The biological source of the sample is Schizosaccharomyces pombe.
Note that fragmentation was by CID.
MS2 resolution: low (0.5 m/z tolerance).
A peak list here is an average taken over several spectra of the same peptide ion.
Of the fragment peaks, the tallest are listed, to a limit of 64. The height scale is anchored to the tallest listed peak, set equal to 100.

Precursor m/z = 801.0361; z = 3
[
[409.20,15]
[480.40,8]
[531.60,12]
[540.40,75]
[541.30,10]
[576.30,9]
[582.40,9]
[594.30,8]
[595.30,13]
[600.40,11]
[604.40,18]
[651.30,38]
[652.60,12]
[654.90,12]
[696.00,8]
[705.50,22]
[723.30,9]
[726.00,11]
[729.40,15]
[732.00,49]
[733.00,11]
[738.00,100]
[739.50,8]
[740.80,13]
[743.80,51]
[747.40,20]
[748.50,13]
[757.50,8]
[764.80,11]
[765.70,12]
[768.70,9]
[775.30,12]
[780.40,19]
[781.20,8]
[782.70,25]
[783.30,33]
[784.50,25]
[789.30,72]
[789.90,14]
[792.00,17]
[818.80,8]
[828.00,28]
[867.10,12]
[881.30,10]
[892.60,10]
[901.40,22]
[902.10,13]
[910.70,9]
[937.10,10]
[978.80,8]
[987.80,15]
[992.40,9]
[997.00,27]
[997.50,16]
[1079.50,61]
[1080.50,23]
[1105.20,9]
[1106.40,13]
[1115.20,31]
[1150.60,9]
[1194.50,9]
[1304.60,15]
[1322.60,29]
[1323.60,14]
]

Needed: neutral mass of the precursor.
Taking the proton mass 1.00728 off the m/z and then multiplying by 3 gives 2400.086 Da.

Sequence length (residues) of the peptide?
The peptide is 24 residues long.

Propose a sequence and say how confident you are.
TAPSATAFSSATTQPTTEGNASM(+15.99)R (confidence 99%)

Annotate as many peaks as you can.
y3 +SM(+15.99)R at 409.20, y4 +A at 480.40, y5 +N at 594.30, y6 +G at 651.30, y7 +E at 780.40, y8 +T at 881.30, y10 +PT at 1079.50, y10^2+ at 540.40, y11^2+ +Q at 604.40, y12^2+ +T at 654.90, y13^2+ +T at 705.50, y14^2+ +A at 740.80, y16^2+ +SS at 828.00, y17^2+ +F at 901.40, y18^2+ +A at 937.10, y22^2+ at 1115.20, y23^2+ +A at 1150.60, b7 at 600.40, b8 +F at 747.40, b11 +SSA at 992.40, b13 +TT at 1194.50, b14 +Q at 1322.60, b21^2+ at 997.00, y5-18 at 576.30, y14-18^2+ at 732.00, b8-18 at 729.40, b14-18 at 1304.60, b18-18^2+ at 867.10, b23-18^2+ at 1105.20, y10 iso1 at 1080.50, b14 iso1 at 1323.60

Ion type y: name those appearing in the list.
y3, y4, y5, y6, y7, y8, y10, y11, y12, y13, y14, y16, y17, y18, y22 and y23.